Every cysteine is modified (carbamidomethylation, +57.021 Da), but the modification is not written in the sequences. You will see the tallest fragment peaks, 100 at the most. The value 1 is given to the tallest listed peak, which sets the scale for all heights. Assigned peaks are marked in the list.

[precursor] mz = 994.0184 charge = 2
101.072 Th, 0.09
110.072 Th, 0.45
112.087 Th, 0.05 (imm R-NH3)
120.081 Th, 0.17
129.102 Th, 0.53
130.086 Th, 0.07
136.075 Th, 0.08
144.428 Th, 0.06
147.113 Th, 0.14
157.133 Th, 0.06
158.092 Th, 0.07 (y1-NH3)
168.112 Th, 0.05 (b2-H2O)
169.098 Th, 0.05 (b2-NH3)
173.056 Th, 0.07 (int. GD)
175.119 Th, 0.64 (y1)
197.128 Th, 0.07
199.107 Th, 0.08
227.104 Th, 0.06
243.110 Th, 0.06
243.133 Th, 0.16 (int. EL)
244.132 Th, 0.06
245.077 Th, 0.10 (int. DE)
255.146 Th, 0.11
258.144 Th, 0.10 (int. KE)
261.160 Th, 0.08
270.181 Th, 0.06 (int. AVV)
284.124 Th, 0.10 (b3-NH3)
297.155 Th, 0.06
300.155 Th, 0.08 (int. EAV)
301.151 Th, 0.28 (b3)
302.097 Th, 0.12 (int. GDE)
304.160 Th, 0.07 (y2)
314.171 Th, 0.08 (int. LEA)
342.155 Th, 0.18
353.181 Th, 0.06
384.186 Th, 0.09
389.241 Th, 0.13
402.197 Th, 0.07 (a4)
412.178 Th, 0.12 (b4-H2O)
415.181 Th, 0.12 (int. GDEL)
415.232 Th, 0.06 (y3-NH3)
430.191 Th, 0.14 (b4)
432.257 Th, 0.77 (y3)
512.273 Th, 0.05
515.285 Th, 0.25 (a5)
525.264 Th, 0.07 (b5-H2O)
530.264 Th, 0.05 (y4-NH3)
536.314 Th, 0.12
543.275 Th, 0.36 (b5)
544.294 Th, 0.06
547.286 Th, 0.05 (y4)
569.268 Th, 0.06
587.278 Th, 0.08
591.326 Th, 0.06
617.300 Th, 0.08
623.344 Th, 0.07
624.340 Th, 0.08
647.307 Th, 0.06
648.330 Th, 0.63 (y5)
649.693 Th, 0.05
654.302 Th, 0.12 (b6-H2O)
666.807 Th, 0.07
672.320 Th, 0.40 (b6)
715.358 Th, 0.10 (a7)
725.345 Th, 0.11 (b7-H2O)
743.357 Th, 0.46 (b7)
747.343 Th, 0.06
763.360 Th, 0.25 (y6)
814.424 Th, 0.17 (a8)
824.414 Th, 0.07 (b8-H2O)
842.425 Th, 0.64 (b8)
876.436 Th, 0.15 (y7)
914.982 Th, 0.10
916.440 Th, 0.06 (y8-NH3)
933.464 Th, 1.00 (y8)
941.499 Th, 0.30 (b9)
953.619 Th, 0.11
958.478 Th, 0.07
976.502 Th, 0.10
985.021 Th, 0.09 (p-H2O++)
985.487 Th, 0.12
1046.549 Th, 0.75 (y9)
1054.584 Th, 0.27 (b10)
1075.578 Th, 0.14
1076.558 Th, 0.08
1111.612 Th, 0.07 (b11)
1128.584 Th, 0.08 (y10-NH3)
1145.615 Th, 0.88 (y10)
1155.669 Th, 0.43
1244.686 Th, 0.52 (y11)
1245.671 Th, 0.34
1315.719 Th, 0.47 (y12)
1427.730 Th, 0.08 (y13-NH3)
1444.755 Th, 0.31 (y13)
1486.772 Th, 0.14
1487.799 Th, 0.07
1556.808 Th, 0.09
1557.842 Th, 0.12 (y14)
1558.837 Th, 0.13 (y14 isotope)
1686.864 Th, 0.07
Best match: KGDELEAVVLGIDTDKER (very high)
PTMs: none | Chemical formula: C84H143N23O32 | Monoisotopic mass: 1986.0269 Da | Precursor mass error: -2.4 ppm | Intensity explained: 69% | Cleavages seen: 15 of 17 | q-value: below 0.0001 | Precursor neutral mass: 1986.022 Da | Order not shown by the fragments: K1-D3

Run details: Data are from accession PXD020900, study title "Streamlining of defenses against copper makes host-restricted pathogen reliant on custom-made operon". Sampled organism(s): Bordetella bronchiseptica. Enzyme: trypsin. Mass spectrometer used: Q Exactive.